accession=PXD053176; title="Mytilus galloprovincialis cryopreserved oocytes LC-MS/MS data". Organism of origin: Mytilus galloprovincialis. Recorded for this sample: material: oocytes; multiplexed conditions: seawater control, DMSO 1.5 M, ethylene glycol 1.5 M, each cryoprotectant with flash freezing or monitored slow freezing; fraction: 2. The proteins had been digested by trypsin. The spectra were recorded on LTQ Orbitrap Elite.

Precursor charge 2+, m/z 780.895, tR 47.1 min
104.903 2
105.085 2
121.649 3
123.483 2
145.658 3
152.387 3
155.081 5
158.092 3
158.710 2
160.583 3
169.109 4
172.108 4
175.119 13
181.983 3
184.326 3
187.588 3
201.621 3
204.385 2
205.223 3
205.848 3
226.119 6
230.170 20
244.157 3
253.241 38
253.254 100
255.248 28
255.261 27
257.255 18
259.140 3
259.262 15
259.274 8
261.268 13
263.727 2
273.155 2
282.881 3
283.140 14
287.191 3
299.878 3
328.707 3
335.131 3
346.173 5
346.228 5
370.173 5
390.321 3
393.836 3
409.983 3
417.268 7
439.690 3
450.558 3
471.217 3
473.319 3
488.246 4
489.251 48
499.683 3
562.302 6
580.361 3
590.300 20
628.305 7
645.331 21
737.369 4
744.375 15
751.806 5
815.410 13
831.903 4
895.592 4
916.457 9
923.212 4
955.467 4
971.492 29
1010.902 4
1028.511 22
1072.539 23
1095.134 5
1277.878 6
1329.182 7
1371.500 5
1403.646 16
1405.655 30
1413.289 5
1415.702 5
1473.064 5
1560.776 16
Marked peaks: 175.119 y1 +R, 645.331 y6, 971.492 y10, 1072.539 y11 +T, 287.191 b1 +(tmt)-G, 489.251 b3 +SD, 590.300 b4 +T, 744.375 b6 +PG, 815.410 b7 +A, 916.457 b8 +T, 158.092 y1-NH3, 259.140 y2-NH3, 346.173 y3-NH3, 628.305 y6-NH3, 346.228 a2, 562.302 a4, 1560.776 precursor, 226.119 int. PGA, 283.140 int. PGQ, 370.173 int. PGQS, 471.217 int. PGQST, 230.170 intact tag
Candidate: (tmt)-GSDTPGATPGQSTR
Confidence: confident
PTMs: a TMT 6/10/11-plex tag on the N-terminus; Molecular formula: C60[13C]4H106N19[15N]O25; Intensity explained: 37%; Source protein: Splicing factor 3B subunit 1 (MGAL_10B092349B, A0A8B6BL43); Species: Mytilus galloprovincialis; Measured neutral mass: 1559.775 Da